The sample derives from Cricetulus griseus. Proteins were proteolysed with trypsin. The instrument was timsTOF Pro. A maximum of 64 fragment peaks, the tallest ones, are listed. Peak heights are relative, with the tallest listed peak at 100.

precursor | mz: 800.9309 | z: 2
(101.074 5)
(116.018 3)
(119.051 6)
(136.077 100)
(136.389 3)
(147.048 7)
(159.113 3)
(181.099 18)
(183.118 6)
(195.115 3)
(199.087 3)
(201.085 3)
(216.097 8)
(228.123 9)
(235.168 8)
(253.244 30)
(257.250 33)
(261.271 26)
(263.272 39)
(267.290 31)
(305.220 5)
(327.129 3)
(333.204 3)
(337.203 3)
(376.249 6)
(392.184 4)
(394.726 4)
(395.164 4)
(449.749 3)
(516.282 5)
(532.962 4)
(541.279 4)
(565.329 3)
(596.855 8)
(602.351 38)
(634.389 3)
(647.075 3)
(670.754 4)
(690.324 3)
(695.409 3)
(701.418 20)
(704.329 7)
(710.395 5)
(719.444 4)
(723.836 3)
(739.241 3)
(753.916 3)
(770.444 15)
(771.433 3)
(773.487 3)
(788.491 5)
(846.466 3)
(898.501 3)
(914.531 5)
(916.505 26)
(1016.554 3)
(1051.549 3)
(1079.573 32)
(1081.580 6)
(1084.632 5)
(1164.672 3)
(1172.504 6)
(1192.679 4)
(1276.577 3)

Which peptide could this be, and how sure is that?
{"[TMTpro]-APEVSQYIYQV": 0.98}

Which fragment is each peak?
ion	m/z
immonium Y	136.077
b3	602.351
b7	1079.573
b6	916.505
b4	701.418
b5-H2O	770.444
int. PEVSQY	704.329
b1	376.249
y3-NH3	392.184
b6-H2O	898.501

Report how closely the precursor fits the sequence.
The theoretical m/z is 800.9307, which gives an error of +0.2 ppm.

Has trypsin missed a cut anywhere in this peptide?
Count: 0.

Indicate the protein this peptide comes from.
AP-1 complex subunit beta-1-like isoform 1 (H671_7g18640, A0A061I0H5), residues 961 to 971 (not unique: other genes encoding it, 2).